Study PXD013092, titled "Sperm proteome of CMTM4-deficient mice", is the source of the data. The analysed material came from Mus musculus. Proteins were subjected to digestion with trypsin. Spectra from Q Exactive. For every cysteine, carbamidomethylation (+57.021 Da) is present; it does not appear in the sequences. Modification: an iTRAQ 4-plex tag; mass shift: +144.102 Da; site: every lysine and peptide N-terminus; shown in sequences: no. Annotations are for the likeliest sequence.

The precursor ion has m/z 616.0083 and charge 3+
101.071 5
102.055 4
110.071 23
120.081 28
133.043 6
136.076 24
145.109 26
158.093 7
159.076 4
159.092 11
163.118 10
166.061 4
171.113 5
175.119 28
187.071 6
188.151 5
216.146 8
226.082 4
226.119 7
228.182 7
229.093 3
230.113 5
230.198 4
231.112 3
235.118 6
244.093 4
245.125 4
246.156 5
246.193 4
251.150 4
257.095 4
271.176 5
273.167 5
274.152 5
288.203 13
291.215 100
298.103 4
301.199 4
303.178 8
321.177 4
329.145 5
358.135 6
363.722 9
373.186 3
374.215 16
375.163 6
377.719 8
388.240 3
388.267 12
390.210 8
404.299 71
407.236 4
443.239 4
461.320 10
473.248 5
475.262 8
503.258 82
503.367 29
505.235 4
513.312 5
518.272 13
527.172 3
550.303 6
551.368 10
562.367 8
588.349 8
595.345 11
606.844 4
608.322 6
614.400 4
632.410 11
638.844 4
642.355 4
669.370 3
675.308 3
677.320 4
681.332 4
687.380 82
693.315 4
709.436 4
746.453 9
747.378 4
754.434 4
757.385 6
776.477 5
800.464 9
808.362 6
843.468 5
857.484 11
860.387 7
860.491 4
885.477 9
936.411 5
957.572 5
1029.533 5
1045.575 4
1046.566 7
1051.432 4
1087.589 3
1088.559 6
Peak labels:
291.215: y1
404.299: y2
503.367: y3
632.410: y4
746.453: y5
860.491: y6
1046.566: y8
216.146: b1
303.178: b2
374.215: b3
503.258: b4
687.380: b6
800.464: b7
857.484: b8
614.400: y4-H2O
843.468: y6-NH3
1029.533: y8-NH3
606.844: y10-H2O++
669.370: b6-H2O
188.151: a1
475.262: a4
159.076: int. SA
171.113: int. LG
187.071: int. GE
226.082: int. EN-H2O
229.093: int. NN
244.093: int. EN
358.135: int. ENN
102.055: Imm-E
145.109: tag ion
Candidates, best first:
#1 ASAELALGENNEVLK (secure)
Mods: only the fixed ones
Molecular formula: C74[13C]6H136N20[15N]2O27
Cleavages seen: 13 of 14
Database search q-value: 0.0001
Protein match: Aspartate aminotransferase, mitochondrial (Got2, P05202)
Species: Mus musculus
Precursor neutral mass: 1845.003 Da
Residues the ladder does not order: L5-A6